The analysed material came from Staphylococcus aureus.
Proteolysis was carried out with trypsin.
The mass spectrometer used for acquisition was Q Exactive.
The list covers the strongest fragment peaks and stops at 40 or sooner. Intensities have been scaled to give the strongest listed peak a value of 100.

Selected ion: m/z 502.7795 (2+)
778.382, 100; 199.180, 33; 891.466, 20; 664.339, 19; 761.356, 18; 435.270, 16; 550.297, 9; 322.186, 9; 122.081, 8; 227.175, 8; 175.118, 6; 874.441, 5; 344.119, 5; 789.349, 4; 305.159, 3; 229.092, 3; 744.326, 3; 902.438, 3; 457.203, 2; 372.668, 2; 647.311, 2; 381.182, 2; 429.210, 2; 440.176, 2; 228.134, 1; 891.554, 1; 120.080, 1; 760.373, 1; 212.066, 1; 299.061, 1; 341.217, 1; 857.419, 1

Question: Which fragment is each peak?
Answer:
* 175.118 = y1
* 322.186 = y2
* 435.270 = y3
* 550.297 = y4
* 664.339 = y5
* 778.382 = y6
* 891.466 = y7
* 227.175 = b2
* 341.217 = b3
* 305.159 = y2-NH3
* 647.311 = y5-NH3
* 760.373 = y6-H2O
* 761.356 = y6-NH3
* 381.182 = y6-NH3 2+
* 874.441 = y7-NH3
* 199.180 = a2
* 228.134 = int. LN
* 229.092 = int. NN
* 344.119 = int. NND
* 457.203 = int. LNND
* 120.080 = Imm-F

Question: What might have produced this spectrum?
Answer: LLNNDIFR
ID confidence: very high, 99%
Lower-ranked matches: none in contention

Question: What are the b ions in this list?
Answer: b2 and b3.

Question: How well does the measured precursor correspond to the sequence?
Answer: Calculated m/z 502.7798 implies an error of -0.6 ppm.

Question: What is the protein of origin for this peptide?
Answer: Biotin carboxylase (QU38_09300, A0AA40JNC2), residues 425 to 432; number of other genes with the same peptide: 4.